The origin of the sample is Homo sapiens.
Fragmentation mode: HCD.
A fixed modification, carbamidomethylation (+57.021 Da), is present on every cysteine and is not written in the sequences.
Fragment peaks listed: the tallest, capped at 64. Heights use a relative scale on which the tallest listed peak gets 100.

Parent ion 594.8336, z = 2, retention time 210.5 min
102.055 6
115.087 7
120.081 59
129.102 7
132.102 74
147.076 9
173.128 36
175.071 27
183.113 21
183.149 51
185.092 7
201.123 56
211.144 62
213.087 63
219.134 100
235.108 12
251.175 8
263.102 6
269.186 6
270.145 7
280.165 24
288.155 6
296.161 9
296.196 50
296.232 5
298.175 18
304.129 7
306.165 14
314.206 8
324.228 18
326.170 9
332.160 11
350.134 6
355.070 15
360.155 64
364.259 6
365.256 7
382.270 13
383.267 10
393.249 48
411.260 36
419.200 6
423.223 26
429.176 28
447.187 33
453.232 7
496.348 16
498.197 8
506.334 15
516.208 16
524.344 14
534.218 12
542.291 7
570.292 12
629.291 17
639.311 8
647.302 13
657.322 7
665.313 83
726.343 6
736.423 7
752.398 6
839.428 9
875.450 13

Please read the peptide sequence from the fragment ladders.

In neutral form, the 2+ precursor at m/z 594.8336 has a mass of 1187.653 Da.

Take water plus a proton (19.018) as the start and read the y series from the C-terminus:
y1 132.102: +113.084 = L/I
y2 219.134: +87.032 = S
y3 306.165: +87.031 = S
y4 453.232: +147.067 = F
y6 665.313: +212.081 = a gap consistent with D + P
y8 875.450: +210.137 = a gap consistent with L/I + P
Taking the last y ion from MH+ leaves 313.21 = unidentified residues

b series (read from the N-terminus; start 1.007, a proton):
b2 201.123: +200.116 = a gap consistent with L/I + S, or T + V
b3 314.206: +113.083 = L/I
b4 411.260: +97.054 = P
b5 524.344: +113.084 = L/I
b7 736.423: +212.079 = a gap consistent with D + P

What the steps support is [gap 200.116]LPL[gap 212.079]FSSL; they leave the rest open. L = Leu or Ile.

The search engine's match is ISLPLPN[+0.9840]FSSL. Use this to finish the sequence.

IS weighs 200.116, for the gap of 200.116.
PN[+0.9840] weighs 212.080, for the gap of 212.079.
Its calculated mass is 1187.644 Da, and the precursor gives 1187.653.

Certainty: firm, 99%
Peak assignments:
imm. F	120.081
y_1	132.102
int(SS-28)	147.076
a_2	173.128
int(SS)	175.071
b_2-18	183.113
int(LP-28)	183.149
int(PN[+0.9840]-28)	185.092
b_2	201.123
int(LP)	211.144
int(PN[+0.9840])	213.087
y_2	219.134
int(FS)	235.108
int(N[+0.9840]F)	263.102
int(SLP-18)	280.165
y_3-18	288.155
b_3-18	296.196
int(SLP)	298.175
y_3	306.165
b_3	314.206
int(LPL)	324.228
int(LPN[+0.9840])	326.170
int(N[+0.9840]FS)	350.134
int(PN[+0.9840]F)	360.155
a_4	383.267
b_4-18	393.249
b_4	411.260
int(PLPN[+0.9840])	423.223
int(PN[+0.9840]FS)	447.187
y_4	453.232
a_5	496.348
b_5-18	506.334
b_5	524.344
int(PN[+0.9840]FSS)	534.218
int(PLPN[+0.9840]F)	570.292
y_6-18	647.302
int(PLPN[+0.9840]FS)	657.322
y_6	665.313
b_7	736.423
y_8	875.450